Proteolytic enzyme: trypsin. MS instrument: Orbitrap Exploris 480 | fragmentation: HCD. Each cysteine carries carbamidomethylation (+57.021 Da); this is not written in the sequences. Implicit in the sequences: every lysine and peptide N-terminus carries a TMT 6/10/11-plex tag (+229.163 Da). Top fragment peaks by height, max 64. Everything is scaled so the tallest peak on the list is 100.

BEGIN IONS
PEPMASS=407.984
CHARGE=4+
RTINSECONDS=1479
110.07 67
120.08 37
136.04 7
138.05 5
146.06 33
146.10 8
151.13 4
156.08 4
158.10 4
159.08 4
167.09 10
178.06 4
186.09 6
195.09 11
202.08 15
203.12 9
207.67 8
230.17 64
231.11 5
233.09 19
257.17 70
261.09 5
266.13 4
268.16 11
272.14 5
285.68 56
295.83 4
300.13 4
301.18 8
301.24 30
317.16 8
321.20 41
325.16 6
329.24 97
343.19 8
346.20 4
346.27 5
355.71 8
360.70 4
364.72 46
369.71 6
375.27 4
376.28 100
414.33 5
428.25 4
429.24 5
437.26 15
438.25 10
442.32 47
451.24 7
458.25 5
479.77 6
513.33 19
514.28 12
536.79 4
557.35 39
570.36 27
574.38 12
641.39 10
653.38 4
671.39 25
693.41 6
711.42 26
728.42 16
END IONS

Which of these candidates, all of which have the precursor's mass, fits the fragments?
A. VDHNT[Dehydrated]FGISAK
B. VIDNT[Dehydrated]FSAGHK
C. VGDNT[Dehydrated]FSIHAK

B = VIDNT[Dehydrated]FSAGHK. Matched ions (b and y): 2 for A, 16 for B and 2 for C.

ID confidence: probable, 85%
Interpreted peaks:
376.28 → y1+
329.24 → b1+
257.17 → y2++
110.07 → imm H
230.17 → whole tag
285.68 → y3++
442.32 → b2+
364.72 → y5++
321.20 → y4++
557.35 → b3+
120.08 → imm F
301.24 → a1+
570.36 → y3+
671.39 → b4+
513.33 → y2+
728.42 → y5+
195.09 → int GH
641.39 → y4+
438.25 → y6++
167.09 → int GH-CO
203.12 → int T[Dehydrated]F-CO
355.71 → y5-H2O++
479.77 → y7++
231.11 → int T[Dehydrated]F
414.33 → a2+
429.24 → y6-H2O++
653.38 → b4-H2O+
266.13 → int AGH
159.08 → int SA
536.79 → y8++